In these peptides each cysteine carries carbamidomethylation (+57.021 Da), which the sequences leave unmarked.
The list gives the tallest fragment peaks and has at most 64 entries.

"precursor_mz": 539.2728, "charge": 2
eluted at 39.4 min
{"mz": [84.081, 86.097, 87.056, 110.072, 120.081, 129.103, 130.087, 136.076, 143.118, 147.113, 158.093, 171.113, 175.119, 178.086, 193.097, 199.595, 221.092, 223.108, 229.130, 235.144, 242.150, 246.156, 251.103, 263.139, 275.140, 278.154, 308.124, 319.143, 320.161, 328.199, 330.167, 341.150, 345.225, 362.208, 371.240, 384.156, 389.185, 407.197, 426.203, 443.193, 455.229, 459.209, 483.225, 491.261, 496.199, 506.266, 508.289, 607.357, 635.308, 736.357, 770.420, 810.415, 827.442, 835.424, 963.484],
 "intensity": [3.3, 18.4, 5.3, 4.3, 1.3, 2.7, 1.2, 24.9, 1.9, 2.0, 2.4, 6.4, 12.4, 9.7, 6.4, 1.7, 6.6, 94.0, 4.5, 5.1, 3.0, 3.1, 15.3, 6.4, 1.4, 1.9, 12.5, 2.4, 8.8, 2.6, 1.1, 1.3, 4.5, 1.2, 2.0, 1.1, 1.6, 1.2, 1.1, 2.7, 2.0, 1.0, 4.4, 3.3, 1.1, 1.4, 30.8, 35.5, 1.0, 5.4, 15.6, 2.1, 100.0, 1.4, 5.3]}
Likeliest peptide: SYGYVYVAR
Estimated probability: 99%
Mods: none; Elemental formula: C51H72N12O14; Calculated mass: 1076.5291 Da; Explained intensity: 83%; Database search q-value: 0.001; Stretches of unproven order: S1-Y2
Peaks accounted for:
136.076 → Y immonium
143.118 → internal-VA-CO
158.093 → y1-NH3
171.113 → internal-VA
175.119 → y1
193.097 → internal-YG-CO
221.092 → internal-YG
223.108 → a2
229.130 → y2-NH3
235.144 → internal-YV-CO
246.156 → y2
251.103 → b2
263.139 → internal-YV
308.124 → b3
320.161 → internal-GYV
328.199 → y3-NH3
345.225 → y3
362.208 → internal-VYV
384.156 → internal-YGY
426.203 → internal-YVY
483.225 → internal-YGYV
491.261 → y4-NH3
508.289 → y4
607.357 → y5
770.420 → y6
810.415 → y7-NH3
827.442 → y7

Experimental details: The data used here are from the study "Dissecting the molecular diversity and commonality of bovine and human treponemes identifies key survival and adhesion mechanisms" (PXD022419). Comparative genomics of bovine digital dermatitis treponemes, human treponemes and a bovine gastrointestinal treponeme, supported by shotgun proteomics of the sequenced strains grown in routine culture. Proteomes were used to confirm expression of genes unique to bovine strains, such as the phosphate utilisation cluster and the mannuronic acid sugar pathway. Experimental condition: organism: Treponema phagedenis; material: cell pellet. Protease for the digest: trypsin. Data acquired on Q Exactive.